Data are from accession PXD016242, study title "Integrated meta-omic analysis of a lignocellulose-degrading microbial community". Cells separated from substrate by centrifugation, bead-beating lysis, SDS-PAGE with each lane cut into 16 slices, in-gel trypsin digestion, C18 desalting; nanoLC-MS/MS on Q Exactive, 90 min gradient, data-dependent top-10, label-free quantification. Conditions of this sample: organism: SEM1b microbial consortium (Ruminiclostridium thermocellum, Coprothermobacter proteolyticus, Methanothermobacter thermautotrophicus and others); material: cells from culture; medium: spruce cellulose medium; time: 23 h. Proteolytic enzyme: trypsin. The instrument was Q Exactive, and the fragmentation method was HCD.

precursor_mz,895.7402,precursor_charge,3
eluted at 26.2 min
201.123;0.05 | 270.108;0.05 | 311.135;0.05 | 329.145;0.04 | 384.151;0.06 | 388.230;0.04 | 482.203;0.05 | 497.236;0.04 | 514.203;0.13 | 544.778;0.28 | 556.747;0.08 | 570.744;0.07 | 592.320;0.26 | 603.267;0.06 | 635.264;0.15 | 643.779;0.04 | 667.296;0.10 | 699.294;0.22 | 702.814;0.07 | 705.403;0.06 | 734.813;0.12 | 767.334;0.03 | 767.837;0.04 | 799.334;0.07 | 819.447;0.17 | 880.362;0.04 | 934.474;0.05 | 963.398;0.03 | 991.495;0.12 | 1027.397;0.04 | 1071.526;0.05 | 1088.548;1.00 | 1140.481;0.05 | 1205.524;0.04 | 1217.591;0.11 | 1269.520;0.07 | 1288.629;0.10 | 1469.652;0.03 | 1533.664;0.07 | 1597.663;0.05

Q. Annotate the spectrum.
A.
1088.548 → y10
544.778 → y10^2
592.320 → y5
699.294 → b11^2
819.447 → y7
635.264 → b10^2
514.203 → b8^2
734.813 → b12^2
991.495 → y9
1217.591 → y11
1288.629 → y12
1269.520 → b10
799.334 → b13^2
1533.664 → b13-64
570.744 → b9^2
705.403 → y6
384.151 → int PGDN
201.123 → b2
1597.663 → b13
934.474 → y8
270.108 → int PGD
1071.526 → y10-17
1140.481 → b9
311.135 → int EQA-18
1205.524 → b10-64
497.236 → int PGDNI
880.362 → b7
329.145 → int EQA
1027.397 → b8
388.230 → y3
963.398 → b8-64

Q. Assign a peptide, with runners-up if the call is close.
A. SIEM[+15.9949]HHEM[+15.9949]IEQAEPGDNIGFNVR 0.99

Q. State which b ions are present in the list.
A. b2, b7, b8, b9, b10, b11, b12 and b13.